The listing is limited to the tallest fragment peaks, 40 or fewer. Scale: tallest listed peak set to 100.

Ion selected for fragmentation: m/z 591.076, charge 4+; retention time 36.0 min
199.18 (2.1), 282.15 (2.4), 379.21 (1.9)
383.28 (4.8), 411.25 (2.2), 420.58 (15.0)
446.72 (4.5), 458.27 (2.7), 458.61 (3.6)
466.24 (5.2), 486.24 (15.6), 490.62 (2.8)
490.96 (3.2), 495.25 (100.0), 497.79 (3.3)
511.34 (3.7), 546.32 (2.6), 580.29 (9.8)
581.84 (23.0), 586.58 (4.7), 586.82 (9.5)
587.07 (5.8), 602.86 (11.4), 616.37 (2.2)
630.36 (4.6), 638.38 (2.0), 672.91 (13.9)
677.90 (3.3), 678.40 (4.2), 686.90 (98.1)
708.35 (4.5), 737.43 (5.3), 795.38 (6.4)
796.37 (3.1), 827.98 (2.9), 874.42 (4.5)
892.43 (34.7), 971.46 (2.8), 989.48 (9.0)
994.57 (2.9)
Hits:
#1 LLRQPEKEPAPLPPSQNSFGR [0.99]
PTMs: none
Theoretical neutral mass: 2360.2601 Da
Taxon: Homo sapiens
Marked peaks:
- 495.25: y9(2+)
- 686.90: b12(2+)
- 892.43: y8
- 581.84: b10(2+)
- 486.24: y9-H2O(2+)
- 420.58: b11(3+)
- 580.29: y5
- 586.82: p-NH3(4+)
- 989.48: y9
- 795.38: y7
- 587.07: p-NH3(4+) iso1
- 737.43: b6
- 466.24: y4
- 383.28: b3
- 586.58: p-H2O(4+)
- 630.36: b11(2+)
- 446.72: y8(2+)
- 874.42: y8-H2O
- 708.35: y6
- 678.40: b12-H2O(2+) iso1
- 511.34: b4
- 458.61: b12(3+) iso1
- 677.90: b12-H2O(2+)
- 497.79: b8(2+)
- 490.96: b13(3+) iso1
- 994.57: b8
- 490.62: b13(3+)
- 458.27: b12(3+)
- 546.32: b9(2+)
- 282.15: internal PPS
- 199.18: a2
- 379.21: y3

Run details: Sample species: Homo sapiens. The digest was prepared with trypsin. Fragmentation | HCD.